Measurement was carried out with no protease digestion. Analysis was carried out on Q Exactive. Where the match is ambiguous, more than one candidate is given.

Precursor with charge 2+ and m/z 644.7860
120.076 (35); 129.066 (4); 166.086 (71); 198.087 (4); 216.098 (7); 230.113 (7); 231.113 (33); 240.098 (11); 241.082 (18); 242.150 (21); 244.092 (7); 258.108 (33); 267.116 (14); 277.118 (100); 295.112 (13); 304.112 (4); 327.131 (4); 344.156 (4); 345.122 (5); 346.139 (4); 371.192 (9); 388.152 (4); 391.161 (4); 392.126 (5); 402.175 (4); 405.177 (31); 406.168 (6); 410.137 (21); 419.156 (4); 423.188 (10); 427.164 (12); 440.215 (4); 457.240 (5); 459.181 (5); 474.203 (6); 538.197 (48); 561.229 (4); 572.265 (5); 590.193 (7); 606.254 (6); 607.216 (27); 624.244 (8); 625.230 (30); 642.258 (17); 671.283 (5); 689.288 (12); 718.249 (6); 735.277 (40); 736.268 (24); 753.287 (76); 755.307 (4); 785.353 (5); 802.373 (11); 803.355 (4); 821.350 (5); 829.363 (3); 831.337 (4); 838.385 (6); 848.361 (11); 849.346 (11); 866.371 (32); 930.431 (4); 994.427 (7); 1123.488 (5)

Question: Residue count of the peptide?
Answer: It contains 10 residues.

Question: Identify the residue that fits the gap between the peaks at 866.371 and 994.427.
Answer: Spacing 128.056 -> glutamine (Q), residue mass 128.059.

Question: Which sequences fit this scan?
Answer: {"M(+15.99)FDQSQIQEF": "near certain, 99%"}

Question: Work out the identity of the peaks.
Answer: 166.086: y1; 198.087: int. QS-H2O; 216.098: int. QS; 230.113: int. QE-CO; 231.113: b2-CH4SO; 240.098: int. QE-H2O; 242.150: int. QI; 244.092: int. DQ; 258.108: int. QE; 267.116: a2; 277.118: y2-H2O; 295.112: b2; 344.156: int. QSQ; 346.139: b3-CH4SO; 371.192: int. IQE; 391.161: int. FDQ; 392.126: b3-H2O; 405.177: y3-H2O; 410.137: b3; 423.188: y3; 457.240: int. QSQI; 459.181: int. DQSQ; 538.197: b4; 561.229: b5-CH4SO; 607.216: b5-H2O; 625.230: b5; 689.288: b6-CH4SO; 735.277: b6-H2O; 736.268: b6-NH3; 753.287: b6; 802.373: b7-CH4SO; 848.361: b7-H2O; 849.346: b7-NH3; 866.371: b7; 930.431: b8-CH4SO; 994.427: b8

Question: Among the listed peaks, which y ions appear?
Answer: y1 and y3.

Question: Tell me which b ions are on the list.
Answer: b2, b3, b4, b5, b6, b7 and b8.

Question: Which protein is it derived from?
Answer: Myosin regulatory light polypeptide 9 (MYL9, P24844), residues 25 to 34 (shared; other genes: 3).

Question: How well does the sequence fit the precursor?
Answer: The expected m/z is 644.7794, making the error +10.3 ppm.